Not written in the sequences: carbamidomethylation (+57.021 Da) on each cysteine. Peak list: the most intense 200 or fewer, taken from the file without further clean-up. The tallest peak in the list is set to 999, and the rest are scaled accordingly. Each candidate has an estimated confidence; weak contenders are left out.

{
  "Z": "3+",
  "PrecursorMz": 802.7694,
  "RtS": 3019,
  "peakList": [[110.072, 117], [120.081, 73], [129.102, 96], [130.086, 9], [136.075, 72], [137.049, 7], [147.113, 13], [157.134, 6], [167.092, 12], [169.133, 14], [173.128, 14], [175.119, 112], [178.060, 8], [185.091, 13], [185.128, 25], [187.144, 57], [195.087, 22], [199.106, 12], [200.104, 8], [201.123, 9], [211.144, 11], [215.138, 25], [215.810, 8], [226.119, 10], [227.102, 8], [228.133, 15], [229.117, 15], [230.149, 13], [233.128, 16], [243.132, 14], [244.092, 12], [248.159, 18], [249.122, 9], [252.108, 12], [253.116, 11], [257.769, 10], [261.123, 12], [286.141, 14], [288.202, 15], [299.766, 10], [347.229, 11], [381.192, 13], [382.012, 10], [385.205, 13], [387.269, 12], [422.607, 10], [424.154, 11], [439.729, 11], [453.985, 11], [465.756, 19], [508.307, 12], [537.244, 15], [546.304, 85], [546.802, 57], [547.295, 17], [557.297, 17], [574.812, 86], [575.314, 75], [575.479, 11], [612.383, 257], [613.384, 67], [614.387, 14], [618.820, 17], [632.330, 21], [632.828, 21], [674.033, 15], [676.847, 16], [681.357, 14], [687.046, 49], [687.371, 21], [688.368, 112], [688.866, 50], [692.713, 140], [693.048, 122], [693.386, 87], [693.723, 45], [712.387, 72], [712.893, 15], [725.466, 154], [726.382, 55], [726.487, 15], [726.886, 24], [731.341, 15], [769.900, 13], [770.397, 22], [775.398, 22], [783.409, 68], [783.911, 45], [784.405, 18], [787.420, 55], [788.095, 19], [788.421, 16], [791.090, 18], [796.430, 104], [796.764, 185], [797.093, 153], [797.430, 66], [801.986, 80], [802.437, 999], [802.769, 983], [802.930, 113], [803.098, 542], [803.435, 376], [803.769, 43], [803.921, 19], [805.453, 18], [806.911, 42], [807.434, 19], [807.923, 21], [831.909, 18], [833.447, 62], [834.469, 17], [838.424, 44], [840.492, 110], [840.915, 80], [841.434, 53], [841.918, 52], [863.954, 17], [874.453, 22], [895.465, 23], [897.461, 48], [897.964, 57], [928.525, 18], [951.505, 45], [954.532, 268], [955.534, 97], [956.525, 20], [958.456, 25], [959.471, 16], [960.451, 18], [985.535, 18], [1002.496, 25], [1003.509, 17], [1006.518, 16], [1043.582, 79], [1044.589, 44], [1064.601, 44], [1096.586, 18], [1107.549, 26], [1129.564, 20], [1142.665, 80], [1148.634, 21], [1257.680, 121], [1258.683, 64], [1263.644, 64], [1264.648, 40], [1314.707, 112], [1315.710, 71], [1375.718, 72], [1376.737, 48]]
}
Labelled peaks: 175.119 [y1 +R], 288.202 [y2 +L], 387.269 [y3 +V], 612.383 [y5 +PQ], 725.466 [y6 +L], 840.492 [y7 +D], 954.532 [y8 +N], 546.304 [y9^2 +H], 1148.634 [y10 +G], 574.812 [y10^2], 1263.644 [y11 +D], 632.330 [y11^2], 200.104 [b2 +QA], 687.371 [b6], 895.465 [y16-NH3^2], 775.398 [b14-NH3^2], 796.764 [precursor-H2O^3], 385.205 [internal-LVDG], 110.072 [imm. H], 120.081 [imm. F], 546.802 [y9^2 13C], 575.314 [y10^2 13C], 613.384 [y5 13C], 614.387 [y5 13C2], 632.828 [y11^2 13C], 797.093 [precursor-H2O^3 13C], 797.430 [precursor-H2O^3 13C2], 955.534 [y8 13C], 1264.648 [y11 13C]
Rank 1: QALMRSFPLVDGHNDLPQVLR (high)
PTMs: none
Chemical formula: C106H172N32O30S
Monoisotopic mass: 2405.2638 Da
Mass error: +9.4 ppm
Share of listed intensity explained: 25%
Source protein: Dipeptidase 3 (DPEP3, Q9H4B8)
Position in protein: 85-105
Order not fixed by the main ion series: Q1-A2, L3-S6, F7-V10, P17-Q18

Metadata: Material from Homo sapiens was analysed. These are HCD spectra.